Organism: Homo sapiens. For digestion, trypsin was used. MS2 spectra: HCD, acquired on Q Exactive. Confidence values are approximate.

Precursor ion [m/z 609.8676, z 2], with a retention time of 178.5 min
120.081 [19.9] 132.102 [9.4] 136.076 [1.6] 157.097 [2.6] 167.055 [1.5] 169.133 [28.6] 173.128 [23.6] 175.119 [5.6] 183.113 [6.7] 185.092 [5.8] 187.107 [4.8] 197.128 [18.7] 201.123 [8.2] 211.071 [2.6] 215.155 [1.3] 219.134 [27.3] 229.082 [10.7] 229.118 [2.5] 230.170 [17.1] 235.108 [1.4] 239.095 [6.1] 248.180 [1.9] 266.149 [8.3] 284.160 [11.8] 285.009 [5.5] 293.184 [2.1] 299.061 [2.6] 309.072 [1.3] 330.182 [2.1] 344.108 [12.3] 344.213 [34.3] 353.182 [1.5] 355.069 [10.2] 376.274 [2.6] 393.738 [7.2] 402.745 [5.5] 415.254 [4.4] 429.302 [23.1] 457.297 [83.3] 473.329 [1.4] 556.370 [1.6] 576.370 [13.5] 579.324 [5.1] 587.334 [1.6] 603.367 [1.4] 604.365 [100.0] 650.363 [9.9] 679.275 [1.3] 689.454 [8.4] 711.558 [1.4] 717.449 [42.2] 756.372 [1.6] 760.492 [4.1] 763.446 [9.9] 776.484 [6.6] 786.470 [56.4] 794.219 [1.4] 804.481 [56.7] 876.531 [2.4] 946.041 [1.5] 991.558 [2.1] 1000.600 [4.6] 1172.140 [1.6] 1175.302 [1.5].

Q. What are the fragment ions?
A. 132.102 is y1, 219.134 is y2, 415.254 is y4, 344.213 is b1, 457.297 is b2, 604.365 is b3, 717.449 is b4, 804.481 is b5, 1000.600 is b7, 201.123 is y2-18, 587.334 is b3-17, 786.470 is b5-18, 429.302 is a2, 576.370 is a3, 689.454 is a4, 776.484 is a5, 157.097 is internal SP-28, 169.133 is internal PV-28, 185.092 is internal SP, 187.107 is internal VS, 197.128 is internal PV, 266.149 is internal SPV-18, 284.160 is internal SPV, 120.081 is immonium F, 230.170 is intact tag

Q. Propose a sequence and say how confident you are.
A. [+229.1629]-NIFISPVSI [99%]